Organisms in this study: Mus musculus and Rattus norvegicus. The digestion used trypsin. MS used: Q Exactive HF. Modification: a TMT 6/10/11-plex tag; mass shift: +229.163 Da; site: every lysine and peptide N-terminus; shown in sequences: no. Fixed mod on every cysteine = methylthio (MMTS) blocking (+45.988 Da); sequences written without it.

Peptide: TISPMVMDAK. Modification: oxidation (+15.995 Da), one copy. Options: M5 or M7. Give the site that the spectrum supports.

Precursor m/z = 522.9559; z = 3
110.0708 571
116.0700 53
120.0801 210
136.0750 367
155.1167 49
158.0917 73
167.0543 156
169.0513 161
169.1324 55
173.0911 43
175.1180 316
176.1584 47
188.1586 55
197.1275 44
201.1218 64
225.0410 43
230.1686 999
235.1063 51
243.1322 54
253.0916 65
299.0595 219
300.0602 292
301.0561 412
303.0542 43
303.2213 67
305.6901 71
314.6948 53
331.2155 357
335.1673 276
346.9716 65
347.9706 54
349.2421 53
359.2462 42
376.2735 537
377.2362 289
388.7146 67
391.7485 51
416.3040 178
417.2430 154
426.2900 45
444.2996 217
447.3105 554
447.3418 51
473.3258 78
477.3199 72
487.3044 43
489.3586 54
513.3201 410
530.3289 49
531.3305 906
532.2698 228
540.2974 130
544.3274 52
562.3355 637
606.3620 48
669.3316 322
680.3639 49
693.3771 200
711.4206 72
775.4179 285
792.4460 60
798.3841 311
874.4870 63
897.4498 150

TISPM(+15.99)VMDAK, with M5 as the site. Evidence: y(4) at 693.3771, b(5) at 775.4179 and b(6) at 874.4870. Fits M5. Does not fit M7.

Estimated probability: 0.99
Annotation:
230.1686: cleaved tag
303.2213: a(1)
331.2155: b(1)
359.2462: y(1)-NH3
376.2735: y(1)
416.3040: a(2)
426.2900: b(2)-H2O
444.2996: b(2)
447.3105: y(2)
513.3201: b(3)-H2O
531.3305: b(3)
544.3274: y(3)-H2O
562.3355: y(3)
693.3771: y(4)
711.4206: b(5)-CH4SO
775.4179: b(5)
792.4460: y(5)
874.4870: b(6)